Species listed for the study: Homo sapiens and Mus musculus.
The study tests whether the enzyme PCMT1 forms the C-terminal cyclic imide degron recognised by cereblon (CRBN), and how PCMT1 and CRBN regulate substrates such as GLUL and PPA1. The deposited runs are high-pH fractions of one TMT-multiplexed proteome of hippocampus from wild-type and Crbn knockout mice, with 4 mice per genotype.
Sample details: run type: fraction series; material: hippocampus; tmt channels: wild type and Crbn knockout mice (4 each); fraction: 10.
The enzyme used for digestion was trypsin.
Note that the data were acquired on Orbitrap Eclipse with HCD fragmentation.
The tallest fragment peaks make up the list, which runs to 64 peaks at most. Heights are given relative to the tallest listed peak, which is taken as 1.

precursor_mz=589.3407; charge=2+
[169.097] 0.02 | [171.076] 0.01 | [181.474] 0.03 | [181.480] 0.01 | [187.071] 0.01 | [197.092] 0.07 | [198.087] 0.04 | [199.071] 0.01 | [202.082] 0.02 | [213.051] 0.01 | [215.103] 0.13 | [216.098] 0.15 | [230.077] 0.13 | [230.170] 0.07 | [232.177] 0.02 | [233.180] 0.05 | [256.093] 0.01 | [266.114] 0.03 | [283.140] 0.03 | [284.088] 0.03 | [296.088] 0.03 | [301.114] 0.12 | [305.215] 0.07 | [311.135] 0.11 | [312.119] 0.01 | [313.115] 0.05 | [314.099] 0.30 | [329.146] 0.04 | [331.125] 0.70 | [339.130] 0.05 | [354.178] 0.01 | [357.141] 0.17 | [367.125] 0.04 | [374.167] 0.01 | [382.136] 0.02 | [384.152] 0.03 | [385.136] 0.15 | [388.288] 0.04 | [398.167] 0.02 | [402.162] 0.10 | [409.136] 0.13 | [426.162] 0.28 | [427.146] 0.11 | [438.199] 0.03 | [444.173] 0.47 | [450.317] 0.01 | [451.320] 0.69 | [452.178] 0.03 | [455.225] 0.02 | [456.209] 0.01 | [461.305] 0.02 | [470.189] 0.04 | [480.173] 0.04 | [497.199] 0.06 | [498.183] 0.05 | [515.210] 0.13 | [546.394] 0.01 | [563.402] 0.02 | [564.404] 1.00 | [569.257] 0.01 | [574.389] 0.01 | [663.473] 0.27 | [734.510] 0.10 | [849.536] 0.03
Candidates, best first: {"[Acetyl]-ATNDAVLK[TMTpro]": "99%"}
Modified residues: acetylation on the N-terminus and a TMTpro tag on K8
Formula: C45[13C]7H89N11[15N]2O17
Calculated mass: 1176.6675 Da
Mass error: -0.5 ppm
Matched intensity: 76%
Backbone bonds with an ion: 6 of 7
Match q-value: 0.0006
Protein: Aminoacyl tRNA synthase complex-interacting multifunctional protein 1 (Aimp1, P31230)
Position in protein: 2-9
Taxon: Mus musculus
Order not shown by the fragments: A1-T2
Assigned peaks:
[169.097] 0.02 = ? | [171.076] 0.01 = ? | [181.474] 0.03 = ? | [181.480] 0.01 = ? | [187.071] 0.01 = int(DA) | [197.092] 0.07 = b2-H2O | [198.087] 0.04 = int(TN-H2O) | [199.071] 0.01 = ? | [202.082] 0.02 = int(ND-CO) | [213.051] 0.01 = ? | [215.103] 0.13 = b2 | [216.098] 0.15 = int(TN) | [230.077] 0.13 = int(ND) | [230.170] 0.07 = ? | [232.177] 0.02 = ? | [233.180] 0.05 = ? | [256.093] 0.01 = ? | [266.114] 0.03 = ? | [283.140] 0.03 = ? | [284.088] 0.03 = ? | [296.088] 0.03 = ? | [301.114] 0.12 = int(NDA) | [305.215] 0.07 = cleaved tag | [311.135] 0.11 = b3-H2O | [312.119] 0.01 = b3-NH3 | [313.115] 0.05 = int(TND-H2O) | [314.099] 0.30 = ? | [329.146] 0.04 = b3 | [331.125] 0.70 = int(TND) | [339.130] 0.05 = ? | [354.178] 0.01 = ? | [357.141] 0.17 = ? | [367.125] 0.04 = ? | [374.167] 0.01 = ? | [382.136] 0.02 = ? | [384.152] 0.03 = ? | [385.136] 0.15 = ? | [388.288] 0.04 = ? | [398.167] 0.02 = ? | [402.162] 0.10 = int(TNDA) | [409.136] 0.13 = ? | [426.162] 0.28 = b4-H2O | [427.146] 0.11 = b4-NH3 | [438.199] 0.03 = ? | [444.173] 0.47 = b4 | [450.317] 0.01 = ? | [451.320] 0.69 = y1 | [452.178] 0.03 = ? | [455.225] 0.02 = ? | [456.209] 0.01 = ? | [461.305] 0.02 = ? | [470.189] 0.04 = ? | [480.173] 0.04 = ? | [497.199] 0.06 = b5-H2O | [498.183] 0.05 = b5-NH3 | [515.210] 0.13 = b5 | [546.394] 0.01 = y2-H2O | [563.402] 0.02 = ? | [564.404] 1.00 = y2 | [569.257] 0.01 = ? | [574.389] 0.01 = ? | [663.473] 0.27 = y3 | [734.510] 0.10 = y4 | [849.536] 0.03 = y5